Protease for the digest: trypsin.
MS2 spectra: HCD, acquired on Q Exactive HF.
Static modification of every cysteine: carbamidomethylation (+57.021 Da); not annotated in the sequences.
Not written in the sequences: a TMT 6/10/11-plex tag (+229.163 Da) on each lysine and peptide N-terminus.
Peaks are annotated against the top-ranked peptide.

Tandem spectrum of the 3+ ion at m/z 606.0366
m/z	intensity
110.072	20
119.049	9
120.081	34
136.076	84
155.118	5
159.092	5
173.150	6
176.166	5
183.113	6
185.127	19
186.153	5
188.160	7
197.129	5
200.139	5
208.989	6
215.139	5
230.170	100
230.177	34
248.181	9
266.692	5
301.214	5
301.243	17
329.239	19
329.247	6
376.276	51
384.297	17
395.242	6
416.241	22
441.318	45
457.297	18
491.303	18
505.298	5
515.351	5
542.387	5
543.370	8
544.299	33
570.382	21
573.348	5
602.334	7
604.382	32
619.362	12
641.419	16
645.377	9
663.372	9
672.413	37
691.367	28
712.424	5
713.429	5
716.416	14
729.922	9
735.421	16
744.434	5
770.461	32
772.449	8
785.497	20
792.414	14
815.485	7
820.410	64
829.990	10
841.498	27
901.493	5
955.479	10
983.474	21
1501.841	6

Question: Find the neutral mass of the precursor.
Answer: Take the m/z, subtract 1.00728, multiply what remains by 3, and you get 1815.088 Da.

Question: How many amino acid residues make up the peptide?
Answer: It contains 11 residues.

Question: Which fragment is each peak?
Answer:
376.276,y1
266.692,y2^2
395.242,y4^2
744.434,y10^2
329.239,b1
543.370,b3
672.413,b4
785.497,b5
515.351,y2-NH3
772.449,y4-NH3
901.493,y5-NH3
301.243,a1
230.170,whole tag

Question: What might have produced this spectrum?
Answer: VLTELLEQERK (0.99)

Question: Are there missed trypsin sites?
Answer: The peptide has 1, after R10.

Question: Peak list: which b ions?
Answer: b1, b3, b4 and b5.

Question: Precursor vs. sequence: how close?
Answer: The error is +0.5 ppm, given a calculated m/z of 606.0363.

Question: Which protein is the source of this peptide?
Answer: Treacle protein (TCOF1, Q13428), residues 1318 to 1328.